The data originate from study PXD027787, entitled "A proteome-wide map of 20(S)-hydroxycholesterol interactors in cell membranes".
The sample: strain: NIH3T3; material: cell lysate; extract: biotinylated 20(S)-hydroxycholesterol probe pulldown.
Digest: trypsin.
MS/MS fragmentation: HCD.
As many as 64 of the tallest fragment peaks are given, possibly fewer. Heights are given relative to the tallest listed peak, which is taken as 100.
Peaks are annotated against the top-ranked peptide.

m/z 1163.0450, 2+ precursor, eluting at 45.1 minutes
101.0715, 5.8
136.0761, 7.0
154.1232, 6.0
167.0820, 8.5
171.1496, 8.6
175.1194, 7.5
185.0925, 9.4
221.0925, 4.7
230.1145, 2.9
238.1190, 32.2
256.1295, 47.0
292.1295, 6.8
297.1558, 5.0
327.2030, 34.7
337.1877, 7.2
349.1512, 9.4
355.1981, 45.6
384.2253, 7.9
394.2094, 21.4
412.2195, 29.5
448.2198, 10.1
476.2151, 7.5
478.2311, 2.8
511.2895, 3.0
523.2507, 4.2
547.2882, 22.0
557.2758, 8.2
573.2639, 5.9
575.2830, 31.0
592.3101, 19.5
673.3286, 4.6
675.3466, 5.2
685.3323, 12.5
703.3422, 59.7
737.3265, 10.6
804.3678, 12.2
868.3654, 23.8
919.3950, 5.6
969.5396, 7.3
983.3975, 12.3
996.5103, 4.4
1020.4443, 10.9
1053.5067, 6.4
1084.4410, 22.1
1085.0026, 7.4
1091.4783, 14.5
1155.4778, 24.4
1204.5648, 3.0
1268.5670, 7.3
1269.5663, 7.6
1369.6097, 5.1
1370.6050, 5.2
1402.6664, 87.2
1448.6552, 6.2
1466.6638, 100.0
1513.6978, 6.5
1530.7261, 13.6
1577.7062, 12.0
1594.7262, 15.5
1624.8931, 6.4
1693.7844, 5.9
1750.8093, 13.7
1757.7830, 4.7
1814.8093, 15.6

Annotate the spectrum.
- y1 +R, 175.12
- y6, 737.33
- y7 +M, 868.37
- y8 +D, 983.40
- y9 +T, 1084.44
- y10 +A, 1155.48
- y11 +L, 1268.57
- y12 +T, 1369.61
- y13 +P, 1466.66
- y14 +Q, 1594.73
- y15 +Y, 1757.78
- y16 +G, 1814.81
- y20^2, 1085.00
- b4, 412.22
- b5 +V, 511.29
- y6-CH4SO, 673.33
- y7-CH4SO, 804.37
- y8-CH4SO, 919.40
- y9-CH4SO, 1020.44
- y10-CH4SO, 1091.48
- y11-CH4SO, 1204.56
- y13-CH4SO, 1402.67
- y13-H2O, 1448.66
- y14-CH4SO, 1530.73
- y14-NH3, 1577.71
- y15-CH4SO, 1693.78
- y16-CH4SO, 1750.81
- b4-H2O, 394.21
- a4, 384.23
- int(PSA-H2O), 238.12
- int(PSA), 256.13
- int(GYQ), 349.15
- int(PSAV), 355.20
- int(VGYQ), 448.22
- int(PSAVGY), 575.28
- immonium Q, 101.07
- immonium Y, 136.08
- y11 M+1, 1269.57
- y12 M+1, 1370.61

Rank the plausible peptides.
[Carbamyl]-IPSAVGYQPTLATDMGTM[Oxidation]QER (probable)

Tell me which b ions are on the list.
b4 and b5.

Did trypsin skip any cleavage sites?
There are none.